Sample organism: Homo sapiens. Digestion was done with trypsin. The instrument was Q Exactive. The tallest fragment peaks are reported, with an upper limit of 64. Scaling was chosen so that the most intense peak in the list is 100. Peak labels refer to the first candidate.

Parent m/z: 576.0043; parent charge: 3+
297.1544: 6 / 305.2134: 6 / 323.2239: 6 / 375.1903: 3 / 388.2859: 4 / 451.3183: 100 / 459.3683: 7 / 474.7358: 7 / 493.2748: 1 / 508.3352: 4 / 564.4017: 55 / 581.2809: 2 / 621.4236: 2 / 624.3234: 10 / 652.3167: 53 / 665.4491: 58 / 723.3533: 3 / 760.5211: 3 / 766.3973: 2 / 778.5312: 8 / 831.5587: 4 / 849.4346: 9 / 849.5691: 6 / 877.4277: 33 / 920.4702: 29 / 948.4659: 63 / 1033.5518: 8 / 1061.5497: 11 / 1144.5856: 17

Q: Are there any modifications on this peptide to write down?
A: Yes. On the peptide: a TMTpro tag on K13.

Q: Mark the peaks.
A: 451.3183 is y1 | 948.4659 is b9 | 665.4491 is y3 | 564.4017 is y2 | 652.3167 is b6 | 877.4277 is b8 | 920.4702 is a9 | 1144.5856 is b11-H2O | 1061.5497 is b10 | 624.3234 is a6 | 849.4346 is a8 | 1033.5518 is a10 | 778.5312 is y4 | 474.7358 is b9²⁺ | 849.5691 is y5 | 297.1544 is APQ internal | 305.2134 is cleaved tag | 831.5587 is y5-H2O | 375.1903 is b7²⁺ | 760.5211 is y4-H2O | 581.2809 is b5

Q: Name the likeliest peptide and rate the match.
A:
1. FRYGGAPQALTLK(tmtpro): 0.99

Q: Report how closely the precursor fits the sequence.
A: Error +0.7 ppm vs. calculated m/z 576.0039.

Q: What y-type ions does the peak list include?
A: y1, y2, y3, y4 and y5.